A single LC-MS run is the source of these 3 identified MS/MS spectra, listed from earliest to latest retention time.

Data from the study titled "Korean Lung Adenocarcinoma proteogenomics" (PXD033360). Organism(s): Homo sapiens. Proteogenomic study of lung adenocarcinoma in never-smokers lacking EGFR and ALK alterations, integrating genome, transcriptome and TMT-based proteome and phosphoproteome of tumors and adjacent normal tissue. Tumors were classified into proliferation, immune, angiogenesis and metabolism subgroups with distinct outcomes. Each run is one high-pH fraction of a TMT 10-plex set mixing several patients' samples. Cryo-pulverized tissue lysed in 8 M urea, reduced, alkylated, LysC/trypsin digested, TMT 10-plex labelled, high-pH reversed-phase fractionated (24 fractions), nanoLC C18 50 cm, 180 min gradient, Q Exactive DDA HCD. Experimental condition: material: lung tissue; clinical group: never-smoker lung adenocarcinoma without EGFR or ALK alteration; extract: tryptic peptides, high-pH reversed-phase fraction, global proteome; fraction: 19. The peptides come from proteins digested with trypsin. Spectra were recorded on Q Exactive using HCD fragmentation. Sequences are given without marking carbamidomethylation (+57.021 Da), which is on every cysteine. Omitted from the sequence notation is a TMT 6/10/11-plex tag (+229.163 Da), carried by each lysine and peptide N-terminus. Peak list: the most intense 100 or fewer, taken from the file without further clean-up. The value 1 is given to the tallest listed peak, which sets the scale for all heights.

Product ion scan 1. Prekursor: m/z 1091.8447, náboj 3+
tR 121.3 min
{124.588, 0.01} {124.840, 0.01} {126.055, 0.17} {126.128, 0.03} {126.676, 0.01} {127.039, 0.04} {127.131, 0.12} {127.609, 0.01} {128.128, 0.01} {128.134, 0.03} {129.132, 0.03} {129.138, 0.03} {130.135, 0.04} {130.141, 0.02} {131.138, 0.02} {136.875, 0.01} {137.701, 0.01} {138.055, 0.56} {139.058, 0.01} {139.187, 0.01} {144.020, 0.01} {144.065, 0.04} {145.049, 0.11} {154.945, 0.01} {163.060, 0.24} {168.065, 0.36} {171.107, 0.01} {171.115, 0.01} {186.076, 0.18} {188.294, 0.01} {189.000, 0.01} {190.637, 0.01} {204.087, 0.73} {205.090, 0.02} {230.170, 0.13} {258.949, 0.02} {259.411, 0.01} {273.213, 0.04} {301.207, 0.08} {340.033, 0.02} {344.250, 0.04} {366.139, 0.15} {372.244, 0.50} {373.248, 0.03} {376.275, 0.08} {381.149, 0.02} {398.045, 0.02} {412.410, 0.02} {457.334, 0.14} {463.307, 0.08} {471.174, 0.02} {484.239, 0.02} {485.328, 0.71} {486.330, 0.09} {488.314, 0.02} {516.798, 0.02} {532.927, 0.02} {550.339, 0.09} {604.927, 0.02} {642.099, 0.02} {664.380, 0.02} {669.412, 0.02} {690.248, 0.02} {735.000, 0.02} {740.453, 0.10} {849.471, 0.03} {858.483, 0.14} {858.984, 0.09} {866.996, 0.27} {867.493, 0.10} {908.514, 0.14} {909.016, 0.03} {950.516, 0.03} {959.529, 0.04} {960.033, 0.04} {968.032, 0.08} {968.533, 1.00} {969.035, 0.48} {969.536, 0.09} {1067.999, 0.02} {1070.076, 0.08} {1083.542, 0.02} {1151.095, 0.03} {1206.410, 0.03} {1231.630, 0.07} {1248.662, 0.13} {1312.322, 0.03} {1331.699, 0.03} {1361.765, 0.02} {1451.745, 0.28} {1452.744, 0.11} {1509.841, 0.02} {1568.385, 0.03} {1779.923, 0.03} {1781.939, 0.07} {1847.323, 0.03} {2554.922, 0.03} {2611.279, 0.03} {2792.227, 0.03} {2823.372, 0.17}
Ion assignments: 126.128 is reporter, 127.131 is reporter, 128.128 is reporter, 128.134 is reporter, 129.132 is reporter, 129.138 is reporter, 130.135 is reporter, 130.141 is reporter, 131.138 is reporter, 138.055 is HexNAc fragment, 139.058 is HexNAc fragment M+1, 144.065 is HexNAc fragment, 168.065 is HexNAc-2H2O, 186.076 is HexNAc-H2O, 204.087 is HexNAc, 205.090 is HexNAc M+1, 230.170 is tag ion, 273.213 is a1, 301.207 is b1, 344.250 is a2, 366.139 is HexHexNAc, 372.244 is b2, 373.248 is b2 M+1, 376.275 is y1, 457.334 is a3, 463.307 is y2, 484.239 is internal-PSALD, 485.328 is b3, 486.330 is b3 M+1, 550.339 is y3, 664.380 is y4, 669.412 is b5, 740.453 is b6, 866.996 is Y0²⁺, 867.493 is Y0²⁺ M+1, 968.533 is Y1²⁺, 969.035 is Y1²⁺ M+1, 969.536 is Y1²⁺ M+2, 1070.076 is Y2²⁺, 1151.095 is Y3²⁺, 1231.630 is y10-NH3, 1248.662 is y10
ID: AAIPSALDTN(HexNAc2Hex7)SSK
How sure: highly likely, 90%
Bonds covered: 9 of 12; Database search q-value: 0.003; From protein: Galectin-3-binding protein (LGALS3BP, Q08380); Protein's organism: Homo sapiens; Observed mass: 3272.512 Da

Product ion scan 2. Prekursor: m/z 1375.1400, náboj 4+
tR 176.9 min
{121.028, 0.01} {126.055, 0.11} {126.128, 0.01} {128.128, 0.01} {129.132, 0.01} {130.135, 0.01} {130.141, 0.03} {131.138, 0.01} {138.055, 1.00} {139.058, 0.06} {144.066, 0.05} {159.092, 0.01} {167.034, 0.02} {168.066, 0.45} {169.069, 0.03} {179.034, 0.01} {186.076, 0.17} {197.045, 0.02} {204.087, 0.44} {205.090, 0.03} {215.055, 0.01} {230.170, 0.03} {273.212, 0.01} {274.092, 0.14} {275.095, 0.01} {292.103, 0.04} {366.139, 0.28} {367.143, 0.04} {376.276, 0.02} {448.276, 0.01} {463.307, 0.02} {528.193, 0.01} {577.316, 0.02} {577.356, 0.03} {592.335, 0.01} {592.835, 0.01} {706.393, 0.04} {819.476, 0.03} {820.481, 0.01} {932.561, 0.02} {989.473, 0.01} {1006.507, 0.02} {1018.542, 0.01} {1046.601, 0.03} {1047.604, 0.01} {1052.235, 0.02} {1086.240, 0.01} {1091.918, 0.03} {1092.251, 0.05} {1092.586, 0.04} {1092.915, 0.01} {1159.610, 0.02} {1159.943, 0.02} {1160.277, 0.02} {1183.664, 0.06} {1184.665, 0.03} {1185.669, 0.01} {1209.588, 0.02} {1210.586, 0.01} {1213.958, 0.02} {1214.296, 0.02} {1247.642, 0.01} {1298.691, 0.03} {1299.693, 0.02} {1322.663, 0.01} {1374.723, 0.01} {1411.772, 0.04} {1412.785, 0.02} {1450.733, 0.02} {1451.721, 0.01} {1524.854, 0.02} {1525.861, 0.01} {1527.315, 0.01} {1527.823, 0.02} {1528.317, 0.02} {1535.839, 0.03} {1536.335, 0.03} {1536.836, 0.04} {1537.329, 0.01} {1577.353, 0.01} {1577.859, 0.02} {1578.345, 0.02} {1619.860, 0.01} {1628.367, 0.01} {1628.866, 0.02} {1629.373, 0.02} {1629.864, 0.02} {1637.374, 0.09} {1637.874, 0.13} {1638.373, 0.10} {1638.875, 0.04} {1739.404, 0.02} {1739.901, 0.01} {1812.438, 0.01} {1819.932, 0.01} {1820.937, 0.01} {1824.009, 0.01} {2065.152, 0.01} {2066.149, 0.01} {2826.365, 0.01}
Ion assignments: 126.128 is reporter, 128.128 is reporter, 129.132 is reporter, 130.135 is reporter, 130.141 is reporter, 131.138 is reporter, 138.055 is HexNAc fragment, 139.058 is HexNAc fragment M+1, 144.066 is HexNAc fragment, 168.066 is HexNAc-2H2O, 169.069 is HexNAc-2H2O M+1, 186.076 is HexNAc-H2O, 204.087 is HexNAc, 205.090 is HexNAc M+1, 230.170 is tag ion, 366.139 is HexHexNAc, 367.143 is HexHexNAc M+1, 376.276 is y1, 463.307 is y2, 577.316 is b3, 577.356 is y3, 706.393 is y4, 819.476 is y5, 820.481 is y5 M+1, 932.561 is y6, 1006.507 is b7, 1046.601 is y7, 1047.604 is y7 M+1, 1091.918 is Y1³⁺, 1092.251 is Y1³⁺ M+1, 1092.586 is Y1³⁺ M+2, 1092.915 is Y1³⁺ M+3, 1159.610 is Y2³⁺, 1159.943 is Y2³⁺ M+1, 1160.277 is Y2³⁺ M+2, 1183.664 is y8, 1184.665 is y8 M+1, 1185.669 is y8 M+2, 1298.691 is y9, 1299.693 is y9 M+1, 1411.772 is y10, 1412.785 is y10 M+1, 1524.854 is y11, 1525.861 is y11 M+1, 1535.839 is Y0²⁺, 1536.335 is Y0²⁺ M+1, 1536.836 is Y0²⁺ M+2, 1537.329 is Y0²⁺ M+3, 1637.374 is Y1²⁺, 1637.874 is Y1²⁺ M+1, 1638.373 is Y1²⁺ M+2, 1638.875 is Y1²⁺ M+3, 1819.932 is Y3²⁺, 1824.009 is y13, 2065.152 is y15, 2066.149 is y15 M+1
ID: AFENVTDLQWLILDHNLLENSK with an N-glycan of about 2426 Da, composition not settled, taking the precursor as the M+1 isotope peak
How sure: highly likely, 90%
Observed mass: 5496.531 Da

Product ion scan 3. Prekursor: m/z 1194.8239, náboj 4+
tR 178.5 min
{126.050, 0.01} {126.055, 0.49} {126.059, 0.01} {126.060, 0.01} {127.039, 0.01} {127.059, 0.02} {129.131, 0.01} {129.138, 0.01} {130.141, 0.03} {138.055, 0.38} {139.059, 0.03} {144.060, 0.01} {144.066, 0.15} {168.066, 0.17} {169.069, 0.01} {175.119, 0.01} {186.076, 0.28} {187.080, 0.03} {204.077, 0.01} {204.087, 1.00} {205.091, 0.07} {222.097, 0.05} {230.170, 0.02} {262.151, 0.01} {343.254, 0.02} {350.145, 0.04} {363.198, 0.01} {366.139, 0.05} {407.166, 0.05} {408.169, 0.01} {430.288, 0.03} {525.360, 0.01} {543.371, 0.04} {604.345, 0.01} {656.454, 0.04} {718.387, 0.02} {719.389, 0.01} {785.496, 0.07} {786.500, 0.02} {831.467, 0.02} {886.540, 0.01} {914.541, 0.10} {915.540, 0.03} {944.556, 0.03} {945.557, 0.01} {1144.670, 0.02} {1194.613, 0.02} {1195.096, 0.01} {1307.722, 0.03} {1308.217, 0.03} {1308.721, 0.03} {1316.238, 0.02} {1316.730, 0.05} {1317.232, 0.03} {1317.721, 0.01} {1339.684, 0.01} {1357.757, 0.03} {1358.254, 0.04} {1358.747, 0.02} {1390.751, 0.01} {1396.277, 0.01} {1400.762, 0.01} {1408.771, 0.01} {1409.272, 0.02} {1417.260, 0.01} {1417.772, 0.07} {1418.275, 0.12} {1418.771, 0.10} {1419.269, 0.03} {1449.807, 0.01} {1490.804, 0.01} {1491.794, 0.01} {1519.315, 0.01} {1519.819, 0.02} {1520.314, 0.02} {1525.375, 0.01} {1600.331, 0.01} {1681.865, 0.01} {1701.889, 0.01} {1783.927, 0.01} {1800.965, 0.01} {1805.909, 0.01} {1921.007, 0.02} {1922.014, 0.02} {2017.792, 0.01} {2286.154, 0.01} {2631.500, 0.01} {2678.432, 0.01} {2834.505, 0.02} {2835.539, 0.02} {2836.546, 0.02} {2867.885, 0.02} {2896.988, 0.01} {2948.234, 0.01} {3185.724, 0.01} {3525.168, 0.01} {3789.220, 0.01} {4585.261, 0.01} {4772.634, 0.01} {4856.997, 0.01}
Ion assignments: 129.131 is reporter, 129.138 is reporter, 130.141 is reporter, 138.055 is HexNAc fragment, 139.059 is HexNAc fragment M+1, 144.066 is HexNAc fragment, 168.066 is HexNAc-2H2O, 169.069 is HexNAc-2H2O M+1, 186.076 is HexNAc-H2O, 187.080 is HexNAc-H2O M+1, 204.087 is HexNAc, 205.091 is HexNAc M+1, 230.170 is tag ion, 343.254 is b1, 366.139 is HexHexNAc, 430.288 is b2, 543.371 is b3, 656.454 is b4, 718.387 is y6, 719.389 is y6 M+1, 785.496 is b5, 786.500 is b5 M+1, 831.467 is y7, 886.540 is a6, 914.541 is b6, 915.540 is b6 M+1, 944.556 is y8, 945.557 is y8 M+1, 1144.670 is y10, 1316.238 is Y0²⁺, 1316.730 is Y0²⁺ M+1, 1317.232 is Y0²⁺ M+2, 1417.772 is Y1²⁺, 1418.275 is Y1²⁺ M+1, 1418.771 is Y1²⁺ M+2, 1419.269 is Y1²⁺ M+3, 1449.807 is y13
ID: LSLLEEPGNGTFTVILNQLTSR with an N-glycan of about 2143 Da, composition not settled, taking the precursor as the M+2 isotope peak
How sure: highly likely, 90%
Observed mass: 4775.266 Da